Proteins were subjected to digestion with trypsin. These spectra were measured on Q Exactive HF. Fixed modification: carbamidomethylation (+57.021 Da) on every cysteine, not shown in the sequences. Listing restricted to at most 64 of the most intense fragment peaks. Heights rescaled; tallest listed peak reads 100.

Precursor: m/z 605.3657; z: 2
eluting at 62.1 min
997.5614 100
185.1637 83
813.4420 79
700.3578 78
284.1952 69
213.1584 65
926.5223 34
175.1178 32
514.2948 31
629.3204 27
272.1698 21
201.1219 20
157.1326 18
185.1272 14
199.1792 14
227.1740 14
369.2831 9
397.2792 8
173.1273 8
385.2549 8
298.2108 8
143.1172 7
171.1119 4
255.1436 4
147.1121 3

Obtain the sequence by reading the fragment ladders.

The precursor's neutral mass is 1208.717 Da, given m/z 605.3657 and charge 2+.

y ladder (C-terminus first), start = water + proton (19.018):
y1 175.1178: +156.1000 = R
y2 272.1698: +97.0520 = P
y3 385.2549: +113.0851 = L/I
y4 514.2948: +129.0399 = possibly E
y5 629.3204: +115.0256 = D
y6 700.3578: +71.0374 = A
y7 813.4420: +113.0842 = L/I
y8 926.5223: +113.0803 = L/I
y9 997.5614: +71.0391 = A
Delta mass, final y ion to intact peptide (MH+): 212.16 = a gap consistent with L/I + V

b-ion series, N-terminus onward, starting at 1.007 (a proton):
b2 213.1584: +212.1511 = a gap consistent with L/I + V
b3 284.1952: +71.0368 = A
b4 397.2792: +113.0840 = L/I

Partial sequence: <gap 212.1511>ALLAD<gap 129.0399>LPR. Any L could be I.

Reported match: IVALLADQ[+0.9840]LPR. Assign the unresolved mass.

IV weighs 212.152, for the gap of 212.1511.
Q[+0.9840] weighs 129.043, for the gap of 129.0399.
The whole peptide comes to 1208.713 Da, against 1208.717 measured.

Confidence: 99%
Peak identities: {"143.1172": "int. VA-CO", "157.1326": "int. AL-CO", "171.1119": "int. VA", "175.1178": "y1", "185.1272": "int. AL", "185.1637": "a2", "199.1792": "int. LL-CO", "213.1584": "b2", "227.1740": "int. LL", "255.1436": "y2-NH3", "272.1698": "y2", "284.1952": "b3", "298.2108": "int. ALL", "369.2831": "a4", "385.2549": "y3", "397.2792": "b4", "514.2948": "y4", "629.3204": "y5", "700.3578": "y6", "813.4420": "y7", "926.5223": "y8", "997.5614": "y9"}